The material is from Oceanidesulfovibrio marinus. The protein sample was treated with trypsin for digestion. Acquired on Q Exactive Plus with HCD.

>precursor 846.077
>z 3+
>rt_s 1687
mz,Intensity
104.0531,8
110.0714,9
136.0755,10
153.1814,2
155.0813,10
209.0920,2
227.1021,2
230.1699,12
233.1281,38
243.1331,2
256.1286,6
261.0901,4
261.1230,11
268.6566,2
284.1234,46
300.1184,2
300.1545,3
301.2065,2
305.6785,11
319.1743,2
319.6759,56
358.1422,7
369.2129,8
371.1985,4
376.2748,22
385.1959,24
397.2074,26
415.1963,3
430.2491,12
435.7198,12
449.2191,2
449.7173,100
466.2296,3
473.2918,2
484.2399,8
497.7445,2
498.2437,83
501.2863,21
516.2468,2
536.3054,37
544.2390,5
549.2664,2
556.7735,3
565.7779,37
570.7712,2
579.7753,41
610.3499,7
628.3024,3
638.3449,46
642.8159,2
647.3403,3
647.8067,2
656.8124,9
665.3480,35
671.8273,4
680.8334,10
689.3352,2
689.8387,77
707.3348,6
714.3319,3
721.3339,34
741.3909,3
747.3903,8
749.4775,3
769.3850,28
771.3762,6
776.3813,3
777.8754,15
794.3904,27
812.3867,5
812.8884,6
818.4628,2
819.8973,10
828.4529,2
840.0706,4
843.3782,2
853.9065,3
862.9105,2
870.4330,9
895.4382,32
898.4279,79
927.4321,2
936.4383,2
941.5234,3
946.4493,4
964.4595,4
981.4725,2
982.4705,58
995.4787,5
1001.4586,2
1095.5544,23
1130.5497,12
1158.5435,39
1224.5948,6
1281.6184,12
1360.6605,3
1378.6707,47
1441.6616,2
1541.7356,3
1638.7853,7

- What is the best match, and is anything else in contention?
  (+229.16)-AEAHMEPYPGELSTEEC(+57.02)K(+229.16)
Probability: 99%

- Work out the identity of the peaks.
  {"449.7173": "b6^2", "498.2437": "b7^2", "898.4279": "b6", "689.8387": "y10^2", "982.4705": "y6", "319.6759": "b4^2", "1378.6707": "y10", "284.1234": "int PGE", "638.3449": "b4", "579.7753": "b8^2", "1158.5435": "b8", "233.1281": "int PY-28", "536.3054": "y2", "665.3480": "y3", "721.3339": "b11^2", "895.4382": "y5", "769.3850": "b5", "794.3904": "y4", "397.2074": "int PGEL", "385.1959": "b5^2", "1095.5544": "y7", "376.2748": "y1", "501.2863": "b3", "777.8754": "b12^2", "1130.5497": "a8", "430.2491": "b2", "1281.6184": "y9", "230.1699": "cleaved tag", "261.1230": "int PY", "680.8334": "y10-18^2", "155.0813": "int PG", "136.0755": "imm Y", "819.8973": "y12^2", "110.0714": "imm H", "870.4330": "a6", "656.8124": "b10^2", "484.2399": "int PGELS", "104.0531": "imm M", "1638.7853": "y12", "358.1422": "int MEP", "610.3499": "a4", "771.3762": "y11^2", "812.8884": "b13-18^2 13C", "1224.5948": "y8", "812.3867": "b13-18^2", "544.2390": "int PYPGE", "995.4787": "b7", "840.0706": "precursor-18^3", "964.4595": "y6-18", "261.0901": "int ME", "628.3024": "b9^2", "300.1545": "int GEL", "741.3909": "a5", "647.3403": "y3-18", "1360.6605": "y10-18", "415.1963": "int PYPG", "776.3813": "y4-18", "1541.7356": "y11", "301.2065": "b1", "570.7712": "b8-18^2", "1441.6616": "b11", "862.9105": "b14-18^2", "209.0920": "int EP-18", "243.1331": "int EL", "268.6566": "y2^2", "927.4321": "b15-18^2", "227.1021": "int EP", "647.8067": "b10-18^2", "473.2918": "a3", "936.4383": "b15^2"}

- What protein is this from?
  Heme b synthase (ahbD, A0A6P1ZKC5), residues 74 to 91.

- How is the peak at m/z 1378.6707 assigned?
  The annotation at m/z 1378.6707 is y10, which stands for the last 10 residues (PGELSTEECK), charge 1+.